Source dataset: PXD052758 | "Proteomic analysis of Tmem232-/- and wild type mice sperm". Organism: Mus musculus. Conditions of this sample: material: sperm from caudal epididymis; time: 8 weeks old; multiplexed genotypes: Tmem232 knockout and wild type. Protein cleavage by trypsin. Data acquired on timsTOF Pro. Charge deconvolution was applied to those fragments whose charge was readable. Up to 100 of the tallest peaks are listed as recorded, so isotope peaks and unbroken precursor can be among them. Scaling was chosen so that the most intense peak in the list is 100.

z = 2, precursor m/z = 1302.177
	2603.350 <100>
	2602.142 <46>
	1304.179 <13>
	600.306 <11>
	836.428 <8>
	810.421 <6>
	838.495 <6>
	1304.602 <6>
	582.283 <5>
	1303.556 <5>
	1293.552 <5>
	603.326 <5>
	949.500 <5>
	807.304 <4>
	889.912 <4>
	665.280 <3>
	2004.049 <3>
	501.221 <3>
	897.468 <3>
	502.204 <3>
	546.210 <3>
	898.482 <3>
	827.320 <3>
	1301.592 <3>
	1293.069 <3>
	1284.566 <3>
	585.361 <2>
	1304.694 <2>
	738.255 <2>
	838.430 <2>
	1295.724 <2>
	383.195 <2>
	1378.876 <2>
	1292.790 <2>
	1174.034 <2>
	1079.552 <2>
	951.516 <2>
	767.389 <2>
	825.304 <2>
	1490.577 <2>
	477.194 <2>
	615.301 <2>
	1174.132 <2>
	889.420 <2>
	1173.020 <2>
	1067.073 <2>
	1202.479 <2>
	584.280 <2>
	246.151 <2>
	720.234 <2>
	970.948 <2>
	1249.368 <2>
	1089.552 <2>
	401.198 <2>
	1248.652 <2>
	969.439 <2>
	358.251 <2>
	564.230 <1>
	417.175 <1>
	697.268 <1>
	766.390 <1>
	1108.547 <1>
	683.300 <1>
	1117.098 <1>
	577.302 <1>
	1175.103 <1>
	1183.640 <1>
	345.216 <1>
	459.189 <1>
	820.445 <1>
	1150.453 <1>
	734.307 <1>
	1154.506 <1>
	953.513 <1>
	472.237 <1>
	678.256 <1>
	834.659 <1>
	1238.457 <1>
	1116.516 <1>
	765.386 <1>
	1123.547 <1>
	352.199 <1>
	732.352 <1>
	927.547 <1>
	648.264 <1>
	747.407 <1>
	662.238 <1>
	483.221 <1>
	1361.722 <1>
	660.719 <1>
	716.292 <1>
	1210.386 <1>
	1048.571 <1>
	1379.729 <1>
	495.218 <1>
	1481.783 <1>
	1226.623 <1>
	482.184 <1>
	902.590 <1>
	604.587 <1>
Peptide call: ASVDVQPLSPETPVEESPGVDLPLK (fairly confident, 90%)
Chemical formula: C115H187N27O41
Calculated monoisotopic mass: 2602.3378 Da
Explained intensity: 39%
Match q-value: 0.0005
Fragment annotation:
- y5, 585.361
- y8, 838.495
- y11, 1183.640
- y13, 1379.729
- y19, 2004.049
- b5, 472.237
- b6, 600.306
- b8, 810.421
- b9, 897.468
- b11, 1123.547
- y13-H2O, 1361.722
- b6-H2O, 582.283
- precursor, 2603.350